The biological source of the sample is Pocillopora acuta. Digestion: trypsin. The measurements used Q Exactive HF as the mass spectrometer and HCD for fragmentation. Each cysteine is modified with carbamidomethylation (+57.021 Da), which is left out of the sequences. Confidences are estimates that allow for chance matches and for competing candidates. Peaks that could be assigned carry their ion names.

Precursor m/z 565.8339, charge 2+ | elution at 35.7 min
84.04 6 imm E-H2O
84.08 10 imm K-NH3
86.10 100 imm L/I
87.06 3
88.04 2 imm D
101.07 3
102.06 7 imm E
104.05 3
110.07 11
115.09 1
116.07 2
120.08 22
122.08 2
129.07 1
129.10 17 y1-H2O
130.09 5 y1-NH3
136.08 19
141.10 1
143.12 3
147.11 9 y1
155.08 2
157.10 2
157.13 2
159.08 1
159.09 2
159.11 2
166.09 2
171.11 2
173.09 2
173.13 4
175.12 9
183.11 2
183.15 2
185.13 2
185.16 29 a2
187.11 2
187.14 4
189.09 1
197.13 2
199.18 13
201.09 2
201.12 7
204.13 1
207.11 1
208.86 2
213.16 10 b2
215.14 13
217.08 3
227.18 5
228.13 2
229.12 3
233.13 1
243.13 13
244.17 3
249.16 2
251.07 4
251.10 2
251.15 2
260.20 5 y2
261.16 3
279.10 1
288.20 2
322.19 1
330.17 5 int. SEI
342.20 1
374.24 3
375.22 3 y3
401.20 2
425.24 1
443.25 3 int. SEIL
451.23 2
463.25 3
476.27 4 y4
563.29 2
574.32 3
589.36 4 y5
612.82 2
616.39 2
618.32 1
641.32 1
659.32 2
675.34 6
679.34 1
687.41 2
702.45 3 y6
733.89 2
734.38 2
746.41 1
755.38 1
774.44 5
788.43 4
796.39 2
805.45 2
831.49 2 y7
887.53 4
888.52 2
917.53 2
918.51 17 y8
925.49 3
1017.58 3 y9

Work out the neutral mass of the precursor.
The m/z less the proton mass (1.00728), all multiplied by 2, is 1129.653 Da.

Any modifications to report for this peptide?
Negative.

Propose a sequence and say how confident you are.
IVSEILTDLK
Posterior probability: 0.90

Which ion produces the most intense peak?
At m/z 86.10: imm L/I, corresponding to the immonium ion of leucine or isoleucine.

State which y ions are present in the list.
y1, y2, y3, y4, y5, y6, y7, y8 and y9.

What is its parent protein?
histidine--tRNA ligase (pdam_00001650, A0A3M6UPG9, Pocillopora damicornis), residues 221 to 230; it is shared, with other genes numbering 1.

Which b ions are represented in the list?
b2.